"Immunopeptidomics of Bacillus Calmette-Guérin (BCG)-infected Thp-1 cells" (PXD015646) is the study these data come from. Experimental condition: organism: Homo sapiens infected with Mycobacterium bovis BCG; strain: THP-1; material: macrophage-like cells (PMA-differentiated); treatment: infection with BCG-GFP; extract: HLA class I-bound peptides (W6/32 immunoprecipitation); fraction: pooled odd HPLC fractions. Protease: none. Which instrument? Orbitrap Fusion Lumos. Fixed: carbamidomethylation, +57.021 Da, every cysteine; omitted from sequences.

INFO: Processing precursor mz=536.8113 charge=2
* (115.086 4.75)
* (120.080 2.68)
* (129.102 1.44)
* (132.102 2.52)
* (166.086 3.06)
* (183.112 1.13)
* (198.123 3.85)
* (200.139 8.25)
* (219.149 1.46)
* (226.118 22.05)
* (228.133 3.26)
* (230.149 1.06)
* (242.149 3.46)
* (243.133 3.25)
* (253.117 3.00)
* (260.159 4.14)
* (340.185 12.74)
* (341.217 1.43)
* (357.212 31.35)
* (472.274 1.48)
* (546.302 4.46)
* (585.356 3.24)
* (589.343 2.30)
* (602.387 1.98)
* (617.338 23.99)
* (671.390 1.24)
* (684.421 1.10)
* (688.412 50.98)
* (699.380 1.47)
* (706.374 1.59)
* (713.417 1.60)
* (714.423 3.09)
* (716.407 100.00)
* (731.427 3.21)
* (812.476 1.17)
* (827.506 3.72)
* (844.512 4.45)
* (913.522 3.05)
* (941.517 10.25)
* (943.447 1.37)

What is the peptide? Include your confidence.
RLFEAVPQL
Probability correct: 99%

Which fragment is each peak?
120.080 imm(F) | 132.102 y(1) | 198.123 int(PQ-CO) | 226.118 int(PQ) | 242.149 y(2)-H2O | 243.133 y(2)-NH3 | 260.159 y(2) | 340.185 y(3)-NH3 | 357.212 y(3) | 546.302 b(4) | 589.343 a(5) | 617.338 b(5) | 688.412 a(6) | 699.380 b(6)-NH3 | 716.407 b(6) | 913.522 a(8) | 941.517 b(8)

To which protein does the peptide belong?
Xin actin-binding repeat-containing protein 1 (XIRP1, Q702N8, Homo sapiens), residues 1496 to 1504.

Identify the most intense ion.
Peak at m/z 716.407, assigned b(6): the first 6 residues (RLFEAV), charge 1+.

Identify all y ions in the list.
y1, y2 and y3.

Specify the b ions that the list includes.
b4, b5, b6 and b8.